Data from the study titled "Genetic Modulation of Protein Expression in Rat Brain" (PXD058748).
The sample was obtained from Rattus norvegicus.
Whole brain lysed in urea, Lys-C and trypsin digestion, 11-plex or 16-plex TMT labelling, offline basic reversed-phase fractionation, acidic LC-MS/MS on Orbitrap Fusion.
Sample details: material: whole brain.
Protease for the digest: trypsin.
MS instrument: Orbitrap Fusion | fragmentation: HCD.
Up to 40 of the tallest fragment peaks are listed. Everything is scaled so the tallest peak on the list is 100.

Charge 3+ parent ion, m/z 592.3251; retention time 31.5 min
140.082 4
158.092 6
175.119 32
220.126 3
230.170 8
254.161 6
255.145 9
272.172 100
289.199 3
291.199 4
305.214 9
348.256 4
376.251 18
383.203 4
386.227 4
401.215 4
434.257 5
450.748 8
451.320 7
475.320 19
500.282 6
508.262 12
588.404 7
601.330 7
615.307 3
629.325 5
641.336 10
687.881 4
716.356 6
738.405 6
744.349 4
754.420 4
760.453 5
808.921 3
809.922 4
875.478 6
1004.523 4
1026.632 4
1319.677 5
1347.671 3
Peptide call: (tmtpro)-AVLGDDEITREPR
Est. probability: 0.99
Mods: a TMTpro tag on the N-terminus
Molecular formula: C69[13C]7H128N20[15N]2O26
Precursor mass error: -0.6 ppm
Matched intensity: 76%
Bonds covered: 9 of 12
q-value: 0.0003
Protein match: Disks large homolog 1 (Dlg1, Q62696)
Residues: 452-464
Protein's organism: Rattus norvegicus
Observed mass: 1773.953 Da
Order not shown by the fragments: G4-D5, I8-R10
Interpreted peaks:
140.082 4 ?
158.092 6 y1-NH3
175.119 32 y1
220.126 3 ?
230.170 8 ?
254.161 6 y2-H2O
255.145 9 y2-NH3
272.172 100 y2
289.199 3 ?
291.199 4 ?
305.214 9 whole tag
348.256 4 a1
376.251 18 b1
383.203 4 y3-H2O
386.227 4 y6^2
401.215 4 y3
434.257 5 ?
450.748 8 y7^2
451.320 7 ?
475.320 19 b2
500.282 6 internal-EITR
508.262 12 y8^2
588.404 7 b3
601.330 7 ?
615.307 3 ?
629.325 5 ?
641.336 10 y5-NH3
687.881 4 b10^2
716.356 6 ?
738.405 6 ?
744.349 4 ?
754.420 4 y6-NH3
760.453 5 b5
808.921 3 ?
809.922 4 ?
875.478 6 b6
1004.523 4 b7
1026.632 4 ?
1319.677 5 ?
1347.671 3 ?